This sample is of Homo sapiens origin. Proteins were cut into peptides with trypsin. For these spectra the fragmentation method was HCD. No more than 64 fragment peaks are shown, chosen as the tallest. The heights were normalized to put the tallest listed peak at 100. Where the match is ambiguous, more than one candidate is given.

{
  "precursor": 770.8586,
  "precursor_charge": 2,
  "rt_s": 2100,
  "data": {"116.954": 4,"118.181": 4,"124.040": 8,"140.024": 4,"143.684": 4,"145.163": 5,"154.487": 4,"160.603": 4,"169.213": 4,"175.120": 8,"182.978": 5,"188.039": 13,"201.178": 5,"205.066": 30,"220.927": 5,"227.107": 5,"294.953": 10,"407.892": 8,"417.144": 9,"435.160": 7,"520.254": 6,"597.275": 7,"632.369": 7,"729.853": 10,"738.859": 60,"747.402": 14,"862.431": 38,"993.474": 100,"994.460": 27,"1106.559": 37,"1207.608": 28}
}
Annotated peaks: 175.120 is y1 +R, 747.402 is y6, 862.431 is y7 +D, 993.474 is y8 +M, 1106.559 is y9 +I, 1207.608 is y10 +T, 205.066 is b2 +GM(+15.99), 435.160 is b4 +ET, 417.144 is b4-H2O, 738.859 is precursor-CH4SO²⁺
Rank 1: GM(+15.99)ETIMDDEVTKR (very high, 99%)
Modifications: oxidation on M2 | Molecular formula: C61H105N17O25S2 | Intensity explained: 69% | Protein: Glycerol-3-phosphate acyltransferase 4 (GPAT4, Q86UL3)